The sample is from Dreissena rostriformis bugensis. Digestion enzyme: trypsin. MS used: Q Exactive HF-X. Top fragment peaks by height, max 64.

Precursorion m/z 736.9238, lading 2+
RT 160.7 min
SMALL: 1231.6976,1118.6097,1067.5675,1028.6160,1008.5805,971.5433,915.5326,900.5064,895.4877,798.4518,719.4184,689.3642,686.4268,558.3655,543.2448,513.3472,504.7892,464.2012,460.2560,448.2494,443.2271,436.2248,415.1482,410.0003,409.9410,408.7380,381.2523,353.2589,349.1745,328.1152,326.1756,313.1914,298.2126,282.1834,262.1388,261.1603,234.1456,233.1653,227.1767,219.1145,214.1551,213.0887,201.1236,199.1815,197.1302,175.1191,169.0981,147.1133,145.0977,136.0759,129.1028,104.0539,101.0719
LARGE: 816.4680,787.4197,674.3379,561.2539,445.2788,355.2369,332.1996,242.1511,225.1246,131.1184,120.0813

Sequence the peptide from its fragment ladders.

Taking the precursor at m/z 736.9238 with its charge of 2+, we get a neutral mass of 1471.833 Da.

y series | from C-terminus | start H2O + H+ (19.018):
y1 147.1133: +128.0955 = K
y2 234.1456: +87.0323 = S
y3 349.1745: +115.0289 = D
y4 464.2012: +115.0267 = D
y5 561.2539: +97.0527 = P
y6 674.3379: +113.0840 = L/I
y7 787.4197: +113.0818 = L/I
y8 900.5064: +113.0867 = L/I
y9 971.5433: +71.0369 = A
y10 1118.6097: +147.0664 = F
y11 1231.6976: +113.0879 = L/I
Remainder from the last y ion to MH+: 241.14 = perhaps L/I + Q (order unknown)

The b series goes from the N-terminus, and its starting value is a proton (1.007):
b2 242.1511: +241.1438 = perhaps L/I + Q (order unknown)
b3 355.2369: +113.0858 = L/I
b ion 686.4268: +331.1899 = an unassigned stretch

Reading, N- to C-terminus: {241.1438}LFALLLPDDSK (unresolved stretches are given as masses). Mass does not tell L from I, so L stands for either.

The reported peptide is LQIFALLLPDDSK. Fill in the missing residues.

Gap 241.1438 -> LQ (241.143)
The peptide's calculated mass is 1471.829 Da.

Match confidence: high, 99%
Identified fragments: 147.1133 = y1+, 234.1456 = y2+, 349.1745 = y3+, 464.2012 = y4+, 561.2539 = y5+, 674.3379 = y6+, 787.4197 = y7+, 900.5064 = y8+, 971.5433 = y9+, 1118.6097 = y10+, 1231.6976 = y11+, 242.1511 = b2+, 355.2369 = b3+, 686.4268 = b6+, 129.1028 = y1-H2O+, 543.2448 = y5-H2O+, 225.1246 = b2-NH3+, 214.1551 = a2+, 199.1815 = internal LL-CO, 213.0887 = internal PD, 219.1145 = internal FA, 227.1767 = internal LL, 233.1653 = internal IF-CO, 261.1603 = internal IF, 298.2126 = internal ALL, 328.1152 = internal PDD, 332.1996 = internal IFA, 415.1482 = internal PDDS, 460.2560 = internal QIFA, 101.0719 = imm. Q, 120.0813 = imm. F